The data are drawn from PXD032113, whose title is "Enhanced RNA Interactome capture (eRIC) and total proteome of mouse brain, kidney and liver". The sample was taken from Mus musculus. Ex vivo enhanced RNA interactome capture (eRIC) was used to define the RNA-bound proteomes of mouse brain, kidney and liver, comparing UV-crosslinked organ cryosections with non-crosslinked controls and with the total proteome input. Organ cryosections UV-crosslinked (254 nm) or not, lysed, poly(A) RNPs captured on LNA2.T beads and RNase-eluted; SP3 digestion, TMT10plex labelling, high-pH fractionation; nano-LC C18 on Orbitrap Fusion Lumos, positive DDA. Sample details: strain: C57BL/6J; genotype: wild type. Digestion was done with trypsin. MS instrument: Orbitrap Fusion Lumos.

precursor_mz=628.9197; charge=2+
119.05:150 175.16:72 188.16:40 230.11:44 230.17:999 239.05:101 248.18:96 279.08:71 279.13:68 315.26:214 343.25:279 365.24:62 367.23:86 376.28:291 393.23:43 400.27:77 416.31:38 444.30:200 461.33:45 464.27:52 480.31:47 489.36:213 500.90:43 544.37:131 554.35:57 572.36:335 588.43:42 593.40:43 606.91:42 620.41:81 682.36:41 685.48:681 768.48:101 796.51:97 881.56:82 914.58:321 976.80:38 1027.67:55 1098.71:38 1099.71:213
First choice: [+229.1629]-ITQPVLK[+229.1629]
Est. probability: 98%
PTMs: a TMT 6/10/11-plex tag on the N-terminus and a TMT 6/10/11-plex tag on K7; Cleavages seen: 6 of 6; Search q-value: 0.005; Neutral mass: 1255.825 Da
Assignments: 230.11 [internal TQ], 230.17 [intact tag], 315.26 [a1], 343.25 [b1], 376.28 [y1], 416.31 [a2], 444.30 [b2], 489.36 [y2], 544.37 [a3], 554.35 [b3-H2O], 572.36 [b3], 588.43 [y3], 620.41 [parent-NH3++], 685.48 [y4], 768.48 [b5], 796.51 [y5-NH3], 881.56 [b6], 914.58 [y6]